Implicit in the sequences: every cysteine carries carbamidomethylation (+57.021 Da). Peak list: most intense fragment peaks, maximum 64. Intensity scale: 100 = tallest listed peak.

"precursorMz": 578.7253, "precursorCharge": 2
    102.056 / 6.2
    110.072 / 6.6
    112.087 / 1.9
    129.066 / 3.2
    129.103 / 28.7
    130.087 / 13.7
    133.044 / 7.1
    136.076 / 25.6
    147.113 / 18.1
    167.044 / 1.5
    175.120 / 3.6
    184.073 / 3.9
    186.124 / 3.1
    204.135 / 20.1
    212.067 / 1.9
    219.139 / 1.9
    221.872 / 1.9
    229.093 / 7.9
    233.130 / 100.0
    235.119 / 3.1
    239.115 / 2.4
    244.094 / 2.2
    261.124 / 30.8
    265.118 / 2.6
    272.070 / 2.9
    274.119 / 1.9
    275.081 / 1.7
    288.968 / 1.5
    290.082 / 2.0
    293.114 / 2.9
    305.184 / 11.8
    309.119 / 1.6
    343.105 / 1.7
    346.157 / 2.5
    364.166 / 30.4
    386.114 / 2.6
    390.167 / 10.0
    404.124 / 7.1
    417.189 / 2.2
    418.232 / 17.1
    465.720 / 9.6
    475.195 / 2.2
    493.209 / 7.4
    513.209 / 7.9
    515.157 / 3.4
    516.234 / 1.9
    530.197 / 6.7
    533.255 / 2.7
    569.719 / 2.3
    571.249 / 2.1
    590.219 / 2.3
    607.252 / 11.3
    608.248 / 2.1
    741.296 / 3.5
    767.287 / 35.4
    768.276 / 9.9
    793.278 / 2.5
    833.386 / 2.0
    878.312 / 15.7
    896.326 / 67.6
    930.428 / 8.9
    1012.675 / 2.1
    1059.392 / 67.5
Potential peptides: no confident match
Observed mass: 1155.436 Da

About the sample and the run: The origin of the sample is Homo sapiens. Sample details: material: cell line; strain: TYKNU. Fragmentation by HCD.